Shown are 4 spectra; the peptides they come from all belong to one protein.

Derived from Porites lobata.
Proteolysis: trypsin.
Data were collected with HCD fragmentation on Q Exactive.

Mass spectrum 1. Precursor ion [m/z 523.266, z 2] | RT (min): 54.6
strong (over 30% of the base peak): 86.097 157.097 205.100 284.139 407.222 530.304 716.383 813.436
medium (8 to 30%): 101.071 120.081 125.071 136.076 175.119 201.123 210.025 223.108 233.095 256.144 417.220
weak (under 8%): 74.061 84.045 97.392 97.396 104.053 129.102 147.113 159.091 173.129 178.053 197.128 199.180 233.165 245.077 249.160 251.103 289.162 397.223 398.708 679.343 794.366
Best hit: TMPWLQNR (almost certain)
Peak annotations:
407.22	y6^2
205.10	a2
530.30	y4
813.44	y6
86.10	imm L/I
716.38	y5
284.14	internal PW
256.14	internal PW-28
417.22	y3
233.10	b2
175.12	y1
101.07	imm Q
159.09	imm W
397.22	internal PWL
74.06	a1
104.05	imm M
398.71	y6-17^2
84.05	imm Q-17
289.16	y2

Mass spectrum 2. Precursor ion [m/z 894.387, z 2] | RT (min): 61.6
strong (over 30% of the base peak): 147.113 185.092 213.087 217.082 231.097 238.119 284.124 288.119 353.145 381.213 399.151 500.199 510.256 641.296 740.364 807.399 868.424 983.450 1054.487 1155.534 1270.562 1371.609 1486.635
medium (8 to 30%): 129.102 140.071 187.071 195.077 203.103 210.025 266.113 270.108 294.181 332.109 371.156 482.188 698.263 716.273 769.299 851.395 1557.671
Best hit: ETADTDTADQVMESFK (almost certain)
Peak annotations:
641.30	y5
983.45	y8
1054.49	y9
1270.56	y11
1155.53	y10
381.21	y3
213.09	b2-18
500.20	b5-18
510.26	y4
1371.61	y12
217.08	internal DT
284.12	b3-18
740.36	y6
231.10	b2
868.42	y7
399.15	b4-18
288.12	internal TAD
147.11	y1
1486.64	y13
187.07	internal AD
294.18	y2
203.10	a2
716.27	b7-18
270.11	internal TAD-18
1557.67	y14
129.10	y1-18
851.40	y7-17
332.11	internal DTD

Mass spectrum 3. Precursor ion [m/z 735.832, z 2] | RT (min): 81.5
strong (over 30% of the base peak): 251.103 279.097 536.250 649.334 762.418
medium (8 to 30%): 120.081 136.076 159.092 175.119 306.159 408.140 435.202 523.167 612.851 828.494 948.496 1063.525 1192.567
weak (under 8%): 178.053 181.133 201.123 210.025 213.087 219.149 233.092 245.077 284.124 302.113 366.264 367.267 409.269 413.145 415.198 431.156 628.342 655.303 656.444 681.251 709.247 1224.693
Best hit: DYEDWLLTEMR (almost certain)
Peak annotations:
251.10	a2
649.33	y5
762.42	y6
279.10	b2
536.25	y4
1063.53	y8
948.50	y7
136.08	imm Y
306.16	y2
1192.57	y9
175.12	y1
159.09	imm W
523.17	b4
408.14	b3
435.20	y3
302.11	internal DW
709.25	b5
245.08	internal ED
681.25	a5
413.15	internal EDW-18
415.20	internal DWL
431.16	internal EDW

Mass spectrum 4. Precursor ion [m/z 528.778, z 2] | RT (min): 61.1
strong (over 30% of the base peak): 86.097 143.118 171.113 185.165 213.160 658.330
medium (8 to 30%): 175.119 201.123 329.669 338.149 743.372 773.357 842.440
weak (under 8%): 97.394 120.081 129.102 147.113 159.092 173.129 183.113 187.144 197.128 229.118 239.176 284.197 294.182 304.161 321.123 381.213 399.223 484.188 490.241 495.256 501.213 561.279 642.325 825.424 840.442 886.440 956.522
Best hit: GLLDPAWER (almost certain)
Peak annotations:
86.10	imm L/I
658.33	y5
143.12	a2
171.11	b2
329.67	y5^2
773.36	y6
201.12	internal LD-28
175.12	y1
886.44	y7
229.12	internal LD
284.20	b3
381.21	b4-18
490.24	y3
561.28	y4
159.09	imm W
304.16	y2
399.22	b4

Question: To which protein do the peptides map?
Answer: Alpha-actinin (PLOB_00047588, A0ABN8PTB9).

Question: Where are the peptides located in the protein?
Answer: GLLDPAWER (20-28), TMPWLQNR (290-297), DYEDWLLTEMR (374-384), ETADTDTADQVMESFK (809-824).

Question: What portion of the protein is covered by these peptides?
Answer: 44 of 882 residues (5%).